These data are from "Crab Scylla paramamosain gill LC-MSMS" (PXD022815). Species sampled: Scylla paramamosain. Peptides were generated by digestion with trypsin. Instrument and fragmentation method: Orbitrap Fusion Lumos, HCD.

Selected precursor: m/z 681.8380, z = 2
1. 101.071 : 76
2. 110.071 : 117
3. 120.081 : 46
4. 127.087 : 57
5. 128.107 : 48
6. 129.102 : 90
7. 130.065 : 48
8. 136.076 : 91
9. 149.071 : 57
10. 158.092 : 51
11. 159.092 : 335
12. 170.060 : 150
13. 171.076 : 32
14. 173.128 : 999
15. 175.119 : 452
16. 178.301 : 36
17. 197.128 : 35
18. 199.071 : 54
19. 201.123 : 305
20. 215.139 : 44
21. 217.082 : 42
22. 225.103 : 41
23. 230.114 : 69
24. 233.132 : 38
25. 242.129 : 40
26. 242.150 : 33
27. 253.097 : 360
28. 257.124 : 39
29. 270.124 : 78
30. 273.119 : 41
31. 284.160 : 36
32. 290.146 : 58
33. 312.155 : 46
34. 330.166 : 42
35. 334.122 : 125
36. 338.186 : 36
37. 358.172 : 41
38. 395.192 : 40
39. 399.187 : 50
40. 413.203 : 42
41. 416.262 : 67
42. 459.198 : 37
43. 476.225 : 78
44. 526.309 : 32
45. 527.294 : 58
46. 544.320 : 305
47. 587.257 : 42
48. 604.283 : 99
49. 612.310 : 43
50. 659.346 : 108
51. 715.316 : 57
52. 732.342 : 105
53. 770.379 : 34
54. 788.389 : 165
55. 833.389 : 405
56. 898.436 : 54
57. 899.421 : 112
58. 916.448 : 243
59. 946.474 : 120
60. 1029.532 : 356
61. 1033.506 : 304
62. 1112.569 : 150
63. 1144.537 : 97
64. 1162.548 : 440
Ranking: {"TVESITQQWDR": "confident, 99%"}
Mods: none
Calculated monoisotopic mass: 1361.6575 Da
Intensity explained: 58%
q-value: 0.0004
Protein match: Microtubule-actin cross-linking factor 1 (O3P69_011965, A0AAW0SK90)
Location: 178-188
Precursor neutral mass: 1361.661 Da
Stretches of unproven order: T1-V2
Assigned peaks:
mz,ion
175.119,y(1) +R
290.146,y(2) +D
476.225,y(3) +W
604.283,y(4) +Q
732.342,y(5) +Q
833.389,y(6) +T
946.474,y(7) +I
1033.506,y(8) +S
1162.548,y(9) +E
201.123,b(2) +TV
330.166,b(3) +E
158.092,y(1)-17
273.119,y(2)-17
459.198,y(3)-17
587.257,y(4)-17
715.316,y(5)-17
1144.537,y(9)-18
312.155,b(3)-18
399.187,b(4)-18
173.128,a(2)
197.128,IT-18 internal
199.071,ES-18 internal
215.139,IT internal
217.082,ES internal
230.114,TQ internal
257.124,QQ internal
358.172,TQQ internal
101.071,immonium Q
159.092,immonium W